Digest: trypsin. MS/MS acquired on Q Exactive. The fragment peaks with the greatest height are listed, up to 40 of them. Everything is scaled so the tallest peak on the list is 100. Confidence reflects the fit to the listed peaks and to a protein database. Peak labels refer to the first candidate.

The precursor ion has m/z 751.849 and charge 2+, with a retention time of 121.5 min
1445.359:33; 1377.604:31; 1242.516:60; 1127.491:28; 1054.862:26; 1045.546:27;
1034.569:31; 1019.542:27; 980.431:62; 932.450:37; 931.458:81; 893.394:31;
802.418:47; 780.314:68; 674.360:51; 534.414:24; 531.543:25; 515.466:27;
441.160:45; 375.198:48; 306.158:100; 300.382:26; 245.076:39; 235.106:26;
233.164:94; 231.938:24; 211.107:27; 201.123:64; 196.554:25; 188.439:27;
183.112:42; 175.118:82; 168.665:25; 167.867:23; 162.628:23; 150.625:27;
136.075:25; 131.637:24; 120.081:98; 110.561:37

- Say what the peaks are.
  175.118 (y1); 306.158 (y2); 780.314 (y6); 893.394 (y7); 980.431 (y8); 1127.491 (y9); 1242.516 (y10); 233.164 (a2); 120.081 (immonium F)

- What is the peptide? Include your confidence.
  IFDFSLTEEDMR
Est. probability: 0.90
Competing matches: nothing close

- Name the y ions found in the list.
  y1, y2, y6, y7, y8, y9 and y10.

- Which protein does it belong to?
  alcohol dehydrogenase (NADP(+)) (zgc:56622, A0A671UPM2), residues 256 to 267.

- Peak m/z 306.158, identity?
  The signal at m/z 306.158 is annotated y2: the last 2 residues (MR), charge 1+.